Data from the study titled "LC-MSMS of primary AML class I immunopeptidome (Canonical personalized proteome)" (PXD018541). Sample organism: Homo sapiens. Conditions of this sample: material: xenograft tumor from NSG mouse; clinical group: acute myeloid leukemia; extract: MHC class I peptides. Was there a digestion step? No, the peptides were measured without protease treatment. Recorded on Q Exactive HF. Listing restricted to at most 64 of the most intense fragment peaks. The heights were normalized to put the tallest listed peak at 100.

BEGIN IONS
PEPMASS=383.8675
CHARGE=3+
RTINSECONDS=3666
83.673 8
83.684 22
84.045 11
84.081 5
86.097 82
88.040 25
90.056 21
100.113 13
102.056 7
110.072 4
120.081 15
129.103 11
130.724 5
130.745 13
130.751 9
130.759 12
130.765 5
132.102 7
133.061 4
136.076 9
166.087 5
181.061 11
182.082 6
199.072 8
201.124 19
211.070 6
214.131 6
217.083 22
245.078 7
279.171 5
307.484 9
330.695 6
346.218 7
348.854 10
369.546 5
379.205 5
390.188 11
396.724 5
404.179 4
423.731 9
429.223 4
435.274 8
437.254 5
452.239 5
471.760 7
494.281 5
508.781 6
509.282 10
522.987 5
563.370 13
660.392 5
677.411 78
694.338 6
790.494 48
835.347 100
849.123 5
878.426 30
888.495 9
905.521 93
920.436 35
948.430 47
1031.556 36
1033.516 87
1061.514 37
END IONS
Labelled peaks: 132.102 [y1 +L]; 279.171 [y2 +F]; 435.274 [y3 +R]; 563.370 [y4 +K]; 677.411 [y5 +N]; 790.494 [y6 +I]; 905.521 [y7 +D]; 245.078 [b2 +DE]; 330.695 [y5-NH3++]; 888.495 [y7-NH3]; 508.781 [y8-H2O++]; 88.040 [a1]; 217.083 [a2]; 84.045 [imm(E-H2O)]; 84.081 [imm(K-NH3)]; 86.097 [imm(L/I)]; 102.056 [imm(E)]; 120.081 [imm(F)]
Candidate: DEDINKRFL (99%)
Modifications: none
Elemental formula: C50H80N14O17
Precursor mass error: -1.7 ppm
Explained intensity: 40%
Bond coverage: 7 of 8
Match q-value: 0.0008